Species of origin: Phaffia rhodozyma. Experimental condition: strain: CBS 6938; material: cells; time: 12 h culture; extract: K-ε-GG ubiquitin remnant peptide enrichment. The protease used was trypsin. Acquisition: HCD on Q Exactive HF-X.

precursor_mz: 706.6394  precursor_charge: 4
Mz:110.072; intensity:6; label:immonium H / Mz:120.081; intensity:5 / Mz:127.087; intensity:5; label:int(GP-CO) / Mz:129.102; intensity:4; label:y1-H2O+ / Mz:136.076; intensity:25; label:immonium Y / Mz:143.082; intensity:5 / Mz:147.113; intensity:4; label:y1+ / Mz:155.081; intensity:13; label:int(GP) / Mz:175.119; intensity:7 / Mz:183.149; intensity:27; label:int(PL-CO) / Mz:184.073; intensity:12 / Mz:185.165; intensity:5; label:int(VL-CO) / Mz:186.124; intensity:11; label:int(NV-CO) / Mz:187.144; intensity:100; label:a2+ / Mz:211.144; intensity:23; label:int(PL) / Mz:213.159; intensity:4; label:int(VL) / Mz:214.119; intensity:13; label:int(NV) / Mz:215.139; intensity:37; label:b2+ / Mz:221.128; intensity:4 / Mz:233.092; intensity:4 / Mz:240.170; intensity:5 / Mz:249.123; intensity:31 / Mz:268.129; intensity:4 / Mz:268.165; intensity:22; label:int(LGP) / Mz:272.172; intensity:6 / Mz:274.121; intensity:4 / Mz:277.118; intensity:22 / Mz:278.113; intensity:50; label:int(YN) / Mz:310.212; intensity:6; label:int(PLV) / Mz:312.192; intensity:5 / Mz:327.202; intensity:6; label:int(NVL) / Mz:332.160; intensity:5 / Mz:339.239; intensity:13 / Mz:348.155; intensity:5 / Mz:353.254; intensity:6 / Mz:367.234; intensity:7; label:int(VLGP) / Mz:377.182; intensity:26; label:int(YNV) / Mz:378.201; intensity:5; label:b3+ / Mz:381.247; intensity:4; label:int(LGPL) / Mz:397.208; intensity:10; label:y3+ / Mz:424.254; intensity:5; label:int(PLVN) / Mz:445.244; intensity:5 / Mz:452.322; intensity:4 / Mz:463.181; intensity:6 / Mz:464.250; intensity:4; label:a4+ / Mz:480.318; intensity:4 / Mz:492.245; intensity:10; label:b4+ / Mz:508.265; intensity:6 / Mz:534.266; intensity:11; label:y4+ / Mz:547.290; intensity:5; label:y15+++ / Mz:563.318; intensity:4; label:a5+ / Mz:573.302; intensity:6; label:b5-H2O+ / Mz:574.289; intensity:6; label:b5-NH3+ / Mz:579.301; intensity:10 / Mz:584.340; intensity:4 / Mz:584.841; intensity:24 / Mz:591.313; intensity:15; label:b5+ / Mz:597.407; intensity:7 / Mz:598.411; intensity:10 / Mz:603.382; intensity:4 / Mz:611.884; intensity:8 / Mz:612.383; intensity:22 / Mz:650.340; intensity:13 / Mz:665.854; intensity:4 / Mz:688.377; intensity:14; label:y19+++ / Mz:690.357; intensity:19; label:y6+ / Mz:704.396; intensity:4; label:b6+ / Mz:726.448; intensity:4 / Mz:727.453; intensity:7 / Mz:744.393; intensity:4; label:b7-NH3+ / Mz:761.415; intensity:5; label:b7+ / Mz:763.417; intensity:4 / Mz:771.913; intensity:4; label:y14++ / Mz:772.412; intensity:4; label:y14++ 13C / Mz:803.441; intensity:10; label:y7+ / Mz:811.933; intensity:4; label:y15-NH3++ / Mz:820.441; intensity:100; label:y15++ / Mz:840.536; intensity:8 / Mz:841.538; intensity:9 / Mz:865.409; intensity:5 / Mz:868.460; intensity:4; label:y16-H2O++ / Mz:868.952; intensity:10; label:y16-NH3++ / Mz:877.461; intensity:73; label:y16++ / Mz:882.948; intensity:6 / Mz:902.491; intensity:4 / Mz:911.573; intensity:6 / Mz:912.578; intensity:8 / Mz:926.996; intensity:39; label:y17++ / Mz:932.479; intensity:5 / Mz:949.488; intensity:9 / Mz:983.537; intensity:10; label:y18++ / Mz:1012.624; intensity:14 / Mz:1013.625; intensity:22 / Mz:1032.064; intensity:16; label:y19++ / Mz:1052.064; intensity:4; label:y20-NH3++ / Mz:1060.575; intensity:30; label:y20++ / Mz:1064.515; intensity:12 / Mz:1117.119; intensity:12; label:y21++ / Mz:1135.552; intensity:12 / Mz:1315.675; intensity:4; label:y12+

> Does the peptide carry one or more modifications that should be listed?
No reportable modification.

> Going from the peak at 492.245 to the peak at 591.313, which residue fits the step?
The observed gap, 99.068, agrees with the residue mass of valine (V), 99.068.

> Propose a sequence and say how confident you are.
TIYNVLGPLVNPARPQGMVIGVHSYK (very strong, 99%)

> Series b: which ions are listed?
b2, b3, b4, b5, b6 and b7.